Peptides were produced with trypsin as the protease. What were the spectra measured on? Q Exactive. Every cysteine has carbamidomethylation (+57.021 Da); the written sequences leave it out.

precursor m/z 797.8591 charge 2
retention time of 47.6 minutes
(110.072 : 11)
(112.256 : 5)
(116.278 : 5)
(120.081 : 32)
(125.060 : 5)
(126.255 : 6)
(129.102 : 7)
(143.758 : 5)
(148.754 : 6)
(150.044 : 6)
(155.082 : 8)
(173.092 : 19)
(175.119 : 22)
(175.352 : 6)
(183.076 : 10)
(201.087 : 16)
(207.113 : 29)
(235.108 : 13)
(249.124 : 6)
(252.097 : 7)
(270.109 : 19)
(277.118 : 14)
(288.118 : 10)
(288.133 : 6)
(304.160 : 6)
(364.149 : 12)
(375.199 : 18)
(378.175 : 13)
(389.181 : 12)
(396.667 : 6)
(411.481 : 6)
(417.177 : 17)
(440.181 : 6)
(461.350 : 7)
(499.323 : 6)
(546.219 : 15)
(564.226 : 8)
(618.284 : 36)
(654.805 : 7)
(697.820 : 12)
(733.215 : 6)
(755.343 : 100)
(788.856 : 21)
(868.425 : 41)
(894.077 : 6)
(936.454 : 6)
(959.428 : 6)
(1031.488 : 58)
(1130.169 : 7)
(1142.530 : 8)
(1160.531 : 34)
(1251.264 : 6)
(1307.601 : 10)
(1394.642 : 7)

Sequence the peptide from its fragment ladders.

The 2+ precursor ion, m/z 797.8591, has neutral mass 1593.704 Da.

y ladder, read from the C-terminal end, beginning with water plus a proton (19.018):
y1 175.119: +156.101 = R
y2 304.160: +129.041 = E
y3 375.199: +71.039 = A
y5 618.284: +243.085 = possibly D + Q, or E + N, or G + W
y6 755.343: +137.059 = H
y7 868.425: +113.082 = L/I
y8 1031.488: +163.063 = Y
y9 1160.531: +129.043 = E
y10 1307.601: +147.070 = F
y11 1394.642: +87.041 = S
From the final y ion to the whole peptide (MH+): 200.07 = possibly A + E

b ions, from the N-terminus, starting at a proton (1.007):
b2 201.087: +200.080 = possibly A + E
b3 288.118: +87.031 = S
b5 564.226: +276.108 = possibly E + F

Reading, N- to C-terminus: [200.080 Da]SFEYLH[243.085 Da]AER (unresolved stretches are given as masses). Read L as L or I.

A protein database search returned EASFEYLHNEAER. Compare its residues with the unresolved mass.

EA accounts for the 200.080 gap (calc. 200.080).
NE accounts for the 243.085 gap (calc. 243.086).
Total: 1593.706 Da calculated, 1593.704 Da from the precursor.

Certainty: 99%
Annotation:
m/z 175.12: y1 +R
m/z 304.16: y2 +E
m/z 375.20: y3 +A
m/z 618.28: y5 +NE
m/z 755.34: y6 +H
m/z 378.18: y6++
m/z 868.43: y7 +L
m/z 1031.49: y8 +Y
m/z 1160.53: y9 +E
m/z 1307.60: y10 +F
m/z 1394.64: y11 +S
m/z 697.82: y11++
m/z 201.09: b2 +EA
m/z 288.12: b3 +S
m/z 564.23: b5 +FE
m/z 1142.53: y9-H2O
m/z 183.08: b2-H2O
m/z 270.11: b3-H2O
m/z 417.18: b4-H2O
m/z 546.22: b5-H2O
m/z 959.43: b8-H2O
m/z 173.09: a2
m/z 788.86: precursor-H2O++
m/z 207.11: int SF-CO
m/z 235.11: int SF
m/z 249.12: int FE-CO
m/z 277.12: int FE
m/z 364.15: int SFE
m/z 440.18: int FEY
m/z 110.07: imm H
m/z 120.08: imm F